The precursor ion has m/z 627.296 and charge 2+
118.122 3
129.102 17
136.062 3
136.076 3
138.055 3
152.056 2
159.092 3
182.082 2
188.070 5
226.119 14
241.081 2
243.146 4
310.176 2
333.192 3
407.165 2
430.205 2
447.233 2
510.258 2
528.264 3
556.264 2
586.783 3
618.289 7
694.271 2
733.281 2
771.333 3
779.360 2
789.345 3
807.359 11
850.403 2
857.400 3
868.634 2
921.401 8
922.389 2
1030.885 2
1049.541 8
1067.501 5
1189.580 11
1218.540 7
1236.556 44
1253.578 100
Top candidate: KEM(ox)DSSINKW
Confidence: 0.90
Also possible: n/a
PTMs: oxidation on M3
Molecular formula: C53H84N14O19S
Calculated monoisotopic mass: 1252.5758 Da
Share of listed intensity explained: 48%
Protein: Serine/threonine/tyrosine-interacting-like protein 2 (STYXL2, Q5VZP5)
Position in protein: 929-938
Organism: Homo sapiens
Measured neutral mass: 1252.577 Da
Order taken from the database: K1-S6, K9-W10
Interpreted peaks:
- 159.092: imm W
- 333.192: y2
- 430.205: y3-NH3
- 447.233: y3
- 618.289: precursor-H2O 2+
- 694.271: b6
- 779.360: a7
- 789.345: b7-H2O
- 807.359: b7
- 857.400: b8-CH4SO
- 921.401: b8
- 1253.578: precursor

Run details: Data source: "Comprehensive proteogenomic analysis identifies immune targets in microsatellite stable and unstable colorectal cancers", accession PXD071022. Origin (species): Homo sapiens. Sample details: material: primary tumor tissue (sigmoid colon); clinical group: colon adenocarcinoma; extract: HLA class I peptides (W6/32 immunoprecipitation). No protease digestion was performed before the peptides were measured. The spectra were recorded on Orbitrap Ascend.